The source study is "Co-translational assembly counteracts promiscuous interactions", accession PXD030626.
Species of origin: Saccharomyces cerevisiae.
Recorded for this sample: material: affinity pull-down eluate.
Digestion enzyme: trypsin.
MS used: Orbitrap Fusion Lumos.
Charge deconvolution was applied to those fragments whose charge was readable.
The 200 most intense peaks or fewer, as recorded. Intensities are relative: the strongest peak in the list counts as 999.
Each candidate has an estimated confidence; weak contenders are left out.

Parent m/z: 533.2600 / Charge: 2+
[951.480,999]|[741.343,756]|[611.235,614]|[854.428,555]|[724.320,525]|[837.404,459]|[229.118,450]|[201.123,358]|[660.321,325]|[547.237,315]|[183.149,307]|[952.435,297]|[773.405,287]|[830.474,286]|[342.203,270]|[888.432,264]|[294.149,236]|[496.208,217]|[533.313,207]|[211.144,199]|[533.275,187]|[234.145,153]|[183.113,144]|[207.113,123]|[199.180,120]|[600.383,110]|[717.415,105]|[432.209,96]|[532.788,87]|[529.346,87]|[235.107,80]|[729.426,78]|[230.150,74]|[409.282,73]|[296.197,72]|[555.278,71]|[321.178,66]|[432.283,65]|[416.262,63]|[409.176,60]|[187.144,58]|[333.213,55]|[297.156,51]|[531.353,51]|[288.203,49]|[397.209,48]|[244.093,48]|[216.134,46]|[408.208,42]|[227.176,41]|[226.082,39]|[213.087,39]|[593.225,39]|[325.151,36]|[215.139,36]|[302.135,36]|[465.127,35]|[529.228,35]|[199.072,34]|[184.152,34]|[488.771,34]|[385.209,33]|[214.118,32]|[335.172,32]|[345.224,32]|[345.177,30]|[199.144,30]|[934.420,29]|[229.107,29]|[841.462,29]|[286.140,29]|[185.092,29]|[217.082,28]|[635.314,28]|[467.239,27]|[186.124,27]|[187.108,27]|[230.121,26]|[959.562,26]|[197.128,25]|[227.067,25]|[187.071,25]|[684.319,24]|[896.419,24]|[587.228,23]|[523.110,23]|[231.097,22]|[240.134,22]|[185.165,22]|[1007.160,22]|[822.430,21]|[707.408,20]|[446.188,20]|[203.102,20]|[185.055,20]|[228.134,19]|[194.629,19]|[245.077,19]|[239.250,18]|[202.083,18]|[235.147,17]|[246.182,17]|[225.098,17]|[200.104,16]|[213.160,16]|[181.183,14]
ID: LDLLDSDM(ox)K (firm)
PTMs: oxidation on M8 | Elemental formula: C44H76N10O18S | Backbone bonds with an ion: 7 of 8 | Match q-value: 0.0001 | From protein: Antiviral protein SKI8 (SKI8, Q02793) | Observed mass: 1064.505 Da
Peak identities:
611.235  y5
724.320  y6
837.404  y7
229.118  b2
201.123  a2
660.321  y6-CH4SO
547.237  y5-CH4SO
952.435  y8
773.405  y7-CH4SO
342.203  b3
888.432  y8-CH4SO
294.149  y2
496.208  y4
432.209  y4-CH4SO
230.150  y2-CH4SO
409.176  y3
593.225  y5-H2O
465.127  internal DSDM(ox)
345.177  y3-CH4SO
934.420  y8-H2O
230.121  b2 M+1